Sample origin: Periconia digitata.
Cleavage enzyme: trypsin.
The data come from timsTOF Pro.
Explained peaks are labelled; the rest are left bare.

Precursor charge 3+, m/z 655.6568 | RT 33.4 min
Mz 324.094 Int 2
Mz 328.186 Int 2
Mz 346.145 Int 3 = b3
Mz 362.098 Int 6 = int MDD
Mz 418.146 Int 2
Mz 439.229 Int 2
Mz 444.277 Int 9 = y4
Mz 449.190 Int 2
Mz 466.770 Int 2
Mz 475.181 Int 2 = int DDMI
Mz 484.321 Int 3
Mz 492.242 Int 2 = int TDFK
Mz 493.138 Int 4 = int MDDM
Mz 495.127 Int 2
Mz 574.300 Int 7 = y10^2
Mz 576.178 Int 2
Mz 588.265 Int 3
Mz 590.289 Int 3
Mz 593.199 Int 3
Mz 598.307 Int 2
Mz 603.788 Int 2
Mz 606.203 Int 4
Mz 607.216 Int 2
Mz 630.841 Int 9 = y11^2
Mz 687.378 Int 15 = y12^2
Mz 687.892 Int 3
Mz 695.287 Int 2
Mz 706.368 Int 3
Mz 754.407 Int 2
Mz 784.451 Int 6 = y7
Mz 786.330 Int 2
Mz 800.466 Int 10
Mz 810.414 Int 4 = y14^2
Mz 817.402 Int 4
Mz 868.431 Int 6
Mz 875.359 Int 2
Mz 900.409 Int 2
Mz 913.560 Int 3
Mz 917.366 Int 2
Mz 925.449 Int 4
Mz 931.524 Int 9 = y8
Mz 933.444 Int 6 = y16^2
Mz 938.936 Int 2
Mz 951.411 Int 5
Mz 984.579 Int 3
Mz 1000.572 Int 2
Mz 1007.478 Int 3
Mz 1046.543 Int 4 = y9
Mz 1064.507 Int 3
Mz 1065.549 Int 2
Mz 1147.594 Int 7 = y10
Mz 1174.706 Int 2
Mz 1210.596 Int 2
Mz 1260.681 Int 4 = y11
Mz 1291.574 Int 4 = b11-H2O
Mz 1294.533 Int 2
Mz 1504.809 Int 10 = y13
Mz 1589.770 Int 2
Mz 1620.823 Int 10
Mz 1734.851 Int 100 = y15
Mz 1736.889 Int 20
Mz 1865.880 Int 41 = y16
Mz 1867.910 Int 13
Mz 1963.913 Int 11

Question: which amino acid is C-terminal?
K = lysine.

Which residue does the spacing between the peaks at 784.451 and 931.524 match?
For a gap of 147.073, the match is phenylalanine (F), with residue mass 147.068.

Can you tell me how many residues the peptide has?
Residue count: 17.

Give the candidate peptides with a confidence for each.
{"VMDDMIITDFKPDPTVK": "99%"}

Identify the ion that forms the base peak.
The m/z 1734.851 peak is y15, meaning the last 15 residues (DDMIITDFKPDPTVK), charge 1+.

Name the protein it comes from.
Ubiquitin-activating enzyme E1 1 (PDIGIT_LOCUS1867, A0A9W4U4U1), residues 766 to 782.